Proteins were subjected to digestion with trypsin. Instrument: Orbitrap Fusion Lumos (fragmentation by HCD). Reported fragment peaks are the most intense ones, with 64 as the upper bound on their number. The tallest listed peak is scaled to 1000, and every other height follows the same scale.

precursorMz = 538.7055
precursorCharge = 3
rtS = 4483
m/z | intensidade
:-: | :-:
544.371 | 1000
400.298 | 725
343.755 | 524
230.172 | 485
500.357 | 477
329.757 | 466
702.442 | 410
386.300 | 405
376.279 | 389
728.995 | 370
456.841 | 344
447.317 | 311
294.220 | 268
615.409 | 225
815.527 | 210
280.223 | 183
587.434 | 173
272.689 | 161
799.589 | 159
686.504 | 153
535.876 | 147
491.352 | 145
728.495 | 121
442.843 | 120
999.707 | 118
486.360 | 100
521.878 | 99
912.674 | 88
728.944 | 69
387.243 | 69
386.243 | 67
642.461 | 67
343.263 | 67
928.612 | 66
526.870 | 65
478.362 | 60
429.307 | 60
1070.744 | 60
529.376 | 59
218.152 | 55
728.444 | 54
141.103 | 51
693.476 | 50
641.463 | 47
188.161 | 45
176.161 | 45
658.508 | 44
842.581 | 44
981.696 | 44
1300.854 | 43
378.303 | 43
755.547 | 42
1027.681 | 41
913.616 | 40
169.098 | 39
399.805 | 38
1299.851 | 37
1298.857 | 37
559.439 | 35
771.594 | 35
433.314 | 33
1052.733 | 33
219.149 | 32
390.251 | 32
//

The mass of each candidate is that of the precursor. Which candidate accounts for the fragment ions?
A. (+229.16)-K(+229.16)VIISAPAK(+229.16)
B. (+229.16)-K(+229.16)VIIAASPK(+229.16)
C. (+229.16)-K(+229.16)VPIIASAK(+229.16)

(+229.16)-K(+229.16)VIISAPAK(+229.16), listed as A.

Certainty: confident, 99%
What each peak is: 376.279 (y1), 447.317 (y2), 544.371 (y3), 272.689 (y3^2), 615.409 (y4), 702.442 (y5), 815.527 (y6), 928.612 (y7), 1027.681 (y8), 587.434 (b1), 294.220 (b1^2), 686.504 (b2), 343.755 (b2^2), 799.589 (b3), 400.298 (b3^2), 912.674 (b4), 456.841 (b4^2), 999.707 (b5), 500.357 (b5^2), 1070.744 (b6), 535.876 (b6^2), 429.307 (y2-H2O), 981.696 (b5-H2O), 491.352 (b5-H2O^2), 1052.733 (b6-H2O), 526.870 (b6-H2O^2), 559.439 (a1), 658.508 (a2), 771.594 (a3), 141.103 (int AP-CO), 169.098 (int AP), 230.172 (tag ion)